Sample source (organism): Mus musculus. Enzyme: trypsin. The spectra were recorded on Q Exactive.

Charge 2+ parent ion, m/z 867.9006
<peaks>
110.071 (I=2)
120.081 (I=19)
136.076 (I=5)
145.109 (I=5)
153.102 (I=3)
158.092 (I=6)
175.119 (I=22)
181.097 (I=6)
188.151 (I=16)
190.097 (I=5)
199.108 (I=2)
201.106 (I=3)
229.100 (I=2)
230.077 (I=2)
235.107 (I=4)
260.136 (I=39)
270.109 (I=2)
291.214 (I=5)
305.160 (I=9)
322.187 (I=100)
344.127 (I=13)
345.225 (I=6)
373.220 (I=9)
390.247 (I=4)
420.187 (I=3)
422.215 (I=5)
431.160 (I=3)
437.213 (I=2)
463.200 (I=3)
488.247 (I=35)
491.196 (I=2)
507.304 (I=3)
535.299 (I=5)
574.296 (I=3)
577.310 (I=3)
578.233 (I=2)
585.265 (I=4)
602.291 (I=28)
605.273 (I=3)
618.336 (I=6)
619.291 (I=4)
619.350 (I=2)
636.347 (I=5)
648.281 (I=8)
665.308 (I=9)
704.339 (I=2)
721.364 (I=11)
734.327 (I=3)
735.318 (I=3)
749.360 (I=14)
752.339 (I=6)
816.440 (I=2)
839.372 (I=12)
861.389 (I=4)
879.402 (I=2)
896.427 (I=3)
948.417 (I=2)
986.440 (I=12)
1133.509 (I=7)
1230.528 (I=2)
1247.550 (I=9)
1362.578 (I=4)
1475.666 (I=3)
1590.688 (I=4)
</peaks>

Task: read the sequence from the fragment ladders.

Neutral precursor mass: 1733.787 Da, from m/z 867.9006 at charge 2+.

Take water plus a proton (19.018) as the start and read the y series from the C-terminus:
y1 175.119: +156.101 = R
y2 322.187: +147.068 = F
y3 437.213: +115.026 = D
y5 665.308: +228.095 = a gap, perhaps D + L/I, or E + V, or M + P, or N + N
y6 752.339: +87.031 = S
y7 839.372: +87.033 = S
y8 986.440: +147.068 = F
y9 1133.509: +147.069 = F
y10 1247.550: +114.041 = N
y11 1362.578: +115.028 = D
y12 1475.666: +113.088 = L/I
Beyond the last y ion, up to the whole peptide (MH+): 259.13 = D with the terminal +144.10

The b ladder begins at 1.007 (a proton) and is read from the N-terminus:
b1 260.136: +259.129 = D with the terminal +144.10
b2 373.220: +113.084 = L/I
b3 488.247: +115.027 = D
b4 602.291: +114.044 = N
b5 749.360: +147.069 = F
b6 896.427: +147.067 = F

These steps get as far as (+144.10)-DLDNFFSS<gap 228.095>DFR, leaving the gaps open. Leu and Ile weigh the same, so both are written L.

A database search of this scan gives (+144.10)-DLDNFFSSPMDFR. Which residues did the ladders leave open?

228.095 = PM (calculated 228.093)
The whole peptide comes to 1733.784 Da, against 1733.787 measured.

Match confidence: 99%
Peak identities: 120.081 (F immonium) | 145.109 (intact tag) | 158.092 (y1-17) | 175.119 (y1) | 201.106 (internal PM-28) | 229.100 (internal PM) | 230.077 (internal DN) | 235.107 (internal FS) | 260.136 (b1) | 305.160 (y2-17) | 322.187 (y2) | 344.127 (internal PMD) | 345.225 (a2) | 373.220 (b2) | 420.187 (y7^2+) | 431.160 (internal SPMD) | 437.213 (y3) | 488.247 (b3) | 491.196 (internal PMDF) | 574.296 (a4) | 585.265 (b4-17) | 602.291 (b4) | 648.281 (y5-17) | 665.308 (y5) | 721.364 (a5) | 734.327 (y6-18) | 735.318 (y6-17) | 749.360 (b5) | 752.339 (y6) | 839.372 (y7) | 879.402 (b6-17) | 896.427 (b6) | 986.440 (y8) | 1133.509 (y9) | 1230.528 (y10-17) | 1247.550 (y10) | 1362.578 (y11) | 1475.666 (y12)